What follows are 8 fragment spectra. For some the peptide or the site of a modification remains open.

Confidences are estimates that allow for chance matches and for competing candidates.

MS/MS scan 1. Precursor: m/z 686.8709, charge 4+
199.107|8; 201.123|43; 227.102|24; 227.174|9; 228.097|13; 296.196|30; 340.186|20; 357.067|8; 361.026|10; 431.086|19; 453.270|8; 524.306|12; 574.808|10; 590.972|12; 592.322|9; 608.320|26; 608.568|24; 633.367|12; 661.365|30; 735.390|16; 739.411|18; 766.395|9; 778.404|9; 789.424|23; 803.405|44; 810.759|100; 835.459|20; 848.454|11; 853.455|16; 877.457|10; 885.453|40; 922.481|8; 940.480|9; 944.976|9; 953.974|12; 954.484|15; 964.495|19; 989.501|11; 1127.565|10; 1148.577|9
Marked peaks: none
Leading candidate: no confident match

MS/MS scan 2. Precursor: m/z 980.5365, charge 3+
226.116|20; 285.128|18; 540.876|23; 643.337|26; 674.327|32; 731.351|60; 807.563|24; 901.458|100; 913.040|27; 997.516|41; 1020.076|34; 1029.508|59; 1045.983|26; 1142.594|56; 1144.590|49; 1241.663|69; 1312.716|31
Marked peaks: none
Leading candidate: unknown

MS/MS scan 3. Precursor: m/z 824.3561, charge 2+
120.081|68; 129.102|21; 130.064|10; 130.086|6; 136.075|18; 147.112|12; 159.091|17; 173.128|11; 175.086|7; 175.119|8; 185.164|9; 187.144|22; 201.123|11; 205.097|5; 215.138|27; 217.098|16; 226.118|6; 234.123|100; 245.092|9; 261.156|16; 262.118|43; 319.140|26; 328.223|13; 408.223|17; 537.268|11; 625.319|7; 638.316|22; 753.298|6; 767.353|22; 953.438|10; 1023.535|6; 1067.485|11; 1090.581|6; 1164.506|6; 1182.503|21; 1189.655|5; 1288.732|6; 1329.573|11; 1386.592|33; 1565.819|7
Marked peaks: none
Leading candidate: not identified

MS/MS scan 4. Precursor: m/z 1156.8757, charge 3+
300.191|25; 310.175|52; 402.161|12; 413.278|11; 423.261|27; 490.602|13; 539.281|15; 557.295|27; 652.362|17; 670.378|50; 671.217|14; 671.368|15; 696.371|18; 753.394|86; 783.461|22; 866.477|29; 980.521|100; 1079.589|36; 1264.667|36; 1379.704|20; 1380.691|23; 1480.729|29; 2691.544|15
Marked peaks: none
Leading candidate: unidentified

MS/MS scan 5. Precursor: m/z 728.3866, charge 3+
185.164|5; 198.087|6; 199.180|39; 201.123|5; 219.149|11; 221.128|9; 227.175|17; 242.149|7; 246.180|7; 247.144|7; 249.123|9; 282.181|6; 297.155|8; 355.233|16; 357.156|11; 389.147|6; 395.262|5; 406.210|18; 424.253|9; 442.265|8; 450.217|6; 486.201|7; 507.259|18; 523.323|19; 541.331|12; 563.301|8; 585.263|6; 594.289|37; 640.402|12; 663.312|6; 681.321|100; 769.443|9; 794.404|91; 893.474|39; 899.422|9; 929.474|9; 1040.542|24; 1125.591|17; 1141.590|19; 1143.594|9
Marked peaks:
m/z 246.180: y2 +VK
m/z 406.210: y3 +C(cam)
m/z 507.259: y4 +T
m/z 594.289: y5 +S
m/z 681.321: y6 +S
m/z 794.404: y7 +L
m/z 893.474: y8 +V
m/z 1040.542: y9 +F
m/z 1141.590: y10 +T
m/z 227.175: b2 +LI
m/z 355.233: b3 +Q
m/z 442.265: b4 +S
m/z 541.331: b5 +V
m/z 640.402: b6 +V
m/z 769.443: b7 +E
m/z 929.474: b8 +C(cam)
m/z 1143.594: b10 +LT
m/z 663.312: y6-H2O
m/z 424.253: b4-H2O
m/z 523.323: b5-H2O
m/z 1125.591: b10-H2O
m/z 199.180: a2
m/z 201.123: int(LS)
m/z 219.149: int(FV-CO)
m/z 221.128: int(TF-CO)
m/z 242.149: int(IQ)
m/z 247.144: int(FV)
m/z 249.123: int(TF)
m/z 389.147: int(VEC(cam))
Leading candidate: LIQSVVEC(cam)LTFVLSSTC(cam)VK 0.99
Precursor mass error: +0.1 ppm; Intensity explained: 89%; Protein: TELO2-interacting protein 1 homolog (TTI1, O43156)

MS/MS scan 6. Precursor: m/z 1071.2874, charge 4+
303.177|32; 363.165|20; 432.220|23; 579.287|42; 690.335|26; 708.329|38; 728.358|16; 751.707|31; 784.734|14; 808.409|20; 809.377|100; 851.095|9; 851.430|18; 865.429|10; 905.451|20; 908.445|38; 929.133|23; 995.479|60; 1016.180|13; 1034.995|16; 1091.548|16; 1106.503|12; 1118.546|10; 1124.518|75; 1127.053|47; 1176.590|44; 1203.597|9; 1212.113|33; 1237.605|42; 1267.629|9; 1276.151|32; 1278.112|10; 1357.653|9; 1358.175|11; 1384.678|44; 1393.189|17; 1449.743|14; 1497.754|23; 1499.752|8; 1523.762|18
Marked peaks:
m/z 303.177: y2 +QR
m/z 432.220: y3 +E
m/z 579.287: y4 +F
m/z 708.329: y5 +E
m/z 809.377: y6 +T
m/z 908.445: y7 +V
m/z 995.479: y8 +S
m/z 1124.518: y9 +E
m/z 1237.605: y10 +L
m/z 1384.678: y11 +F
m/z 1497.754: y12 +L
m/z 1034.995: b17^2
m/z 690.335: b17^3
m/z 1091.548: b18^2 +L
m/z 1127.053: b19^2 +A
m/z 751.707: b19^3
m/z 1176.590: b20^2 +V
m/z 784.734: b20^3
m/z 1212.113: b21^2 +A
m/z 1276.151: b22^2 +Q
m/z 851.095: b22^3
m/z 905.451: b23^3 +Y
m/z 1393.189: b24^2 +A
m/z 929.133: b24^3
m/z 1449.743: b25^2 +L
m/z 1106.503: y9-H2O
m/z 1118.546: b19-NH3^2
m/z 1203.597: b21-NH3^2
m/z 1267.629: b22-NH3^2
m/z 363.165: int(AQY)
m/z 851.430: b22^3 iso1
Leading candidate: EKHTNLIAFYTC(cam)HLPQDLAVAQYALFLESVTEFEQR 0.99
Precursor mass error: +0.0 ppm; Intensity explained: 89%; Protein: Nuclear pore complex protein Nup107 (NUP107, P57740)

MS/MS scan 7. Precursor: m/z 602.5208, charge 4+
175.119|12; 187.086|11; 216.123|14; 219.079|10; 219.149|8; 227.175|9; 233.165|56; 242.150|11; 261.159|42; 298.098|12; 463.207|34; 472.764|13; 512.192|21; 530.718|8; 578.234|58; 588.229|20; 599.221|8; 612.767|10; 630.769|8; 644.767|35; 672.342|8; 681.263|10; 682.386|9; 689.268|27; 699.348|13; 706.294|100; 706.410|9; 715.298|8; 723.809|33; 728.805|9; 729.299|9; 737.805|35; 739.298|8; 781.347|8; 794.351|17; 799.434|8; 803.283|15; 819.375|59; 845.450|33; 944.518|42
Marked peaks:
m/z 175.119: y1 +R
m/z 463.207: y3 +QC(cam)
m/z 578.234: y4 +D
m/z 706.294: y5 +Q
m/z 819.375: y6 +L
m/z 298.098: b2 +HC(cam)
m/z 512.192: b4 +DV
m/z 599.221: b5 +S
m/z 803.283: b7 +GM(ox)
m/z 530.718: b9^2 +KE
m/z 588.229: b10^2 +D
m/z 644.767: b11^2 +L
m/z 737.805: b12^2 +W
m/z 794.351: b13^2 +I
m/z 689.268: y5-NH3
m/z 728.805: b12-H2O^2
m/z 729.299: b12-NH3^2
m/z 227.175: int(IL)
m/z 242.150: int(LQ)
Leading candidate: HC(cam)DVSGM(ox)KEDLWILQDQC(cam)R at M+1 0.99
Intensity explained: 58%; Protein: Condensin-2 complex subunit D3 (NCAPD3, P42695)

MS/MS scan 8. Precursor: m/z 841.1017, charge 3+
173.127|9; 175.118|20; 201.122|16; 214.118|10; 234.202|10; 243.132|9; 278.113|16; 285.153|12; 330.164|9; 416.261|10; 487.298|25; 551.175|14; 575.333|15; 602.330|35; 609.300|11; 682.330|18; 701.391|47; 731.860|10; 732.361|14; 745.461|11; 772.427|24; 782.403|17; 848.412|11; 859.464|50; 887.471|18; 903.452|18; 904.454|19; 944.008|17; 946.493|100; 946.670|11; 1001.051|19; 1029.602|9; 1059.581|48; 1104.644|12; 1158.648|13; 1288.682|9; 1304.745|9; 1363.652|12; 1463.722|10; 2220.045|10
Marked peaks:
m/z 175.118: y1 +R
m/z 416.261: y3 +LQ
m/z 487.298: y4 +A
m/z 602.330: y5 +D
m/z 701.391: y6 +V
m/z 772.427: y7 +A
m/z 859.464: y8 +S
m/z 946.493: y9 +S
m/z 1059.581: y10 +I
m/z 1158.648: y11 +V
m/z 848.412: b7
m/z 1363.652: b11
m/z 682.330: b11^2
m/z 731.860: b12^2 +V
m/z 609.300: b10-NH3^2
m/z 173.127: int(SL-CO)
m/z 201.122: int(SL)
m/z 243.132: int(LE)
m/z 285.153: int(LNG)
m/z 330.164: int(SLE)
m/z 732.361: b12^2 iso1
Leading candidate: C(cam)KLNGFQWSLEVISSAVDALQR 0.99
Precursor mass error: +1.5 ppm; Intensity explained: 66%; Protein: Condensin-2 complex subunit D3 (NCAPD3, P42695)

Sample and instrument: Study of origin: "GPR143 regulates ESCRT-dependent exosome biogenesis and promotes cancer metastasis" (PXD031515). Sample: Homo sapiens. MS instrument: Q Exactive.